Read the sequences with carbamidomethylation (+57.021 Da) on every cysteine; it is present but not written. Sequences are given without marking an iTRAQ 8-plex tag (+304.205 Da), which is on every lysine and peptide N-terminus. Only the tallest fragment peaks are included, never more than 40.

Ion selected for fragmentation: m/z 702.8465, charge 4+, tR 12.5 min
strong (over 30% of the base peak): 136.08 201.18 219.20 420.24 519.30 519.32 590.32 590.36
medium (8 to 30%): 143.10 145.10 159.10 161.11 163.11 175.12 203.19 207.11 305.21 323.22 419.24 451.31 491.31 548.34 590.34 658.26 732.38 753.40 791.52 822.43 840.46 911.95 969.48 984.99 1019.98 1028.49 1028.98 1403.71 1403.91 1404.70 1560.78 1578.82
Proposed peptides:
  DVAYSFNEDEEEERPSKR	90%
PTMs: only the fixed ones
Molecular formula: C106[13C]14H186N32[15N]2O43
Theoretical neutral mass: 2807.3823 Da
Error: -9.1 ppm
Intensity explained: 50%
Bond coverage: 8 of 17
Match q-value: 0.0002
Taxon: Arachis hypogaea
Observed mass: 2807.357 Da
Ion assignments: b1 (420.24), imm(Y) (136.08), b2 (519.30), y14 2+ (1028.49), b3 (590.34), b4 (753.40), b5-H2O (822.43), y9 2+ (732.38), cleaved tag (305.21), a2 (491.31), b6-H2O (969.48), y10-H2O (1560.78), y10 (1578.82), y1 (175.12), y13 2+ (984.99), y14-NH3 2+ (1019.98)

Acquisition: The specimen is from Arachis hypogaea. Protease: trypsin. Acquired on TripleTOF 5600.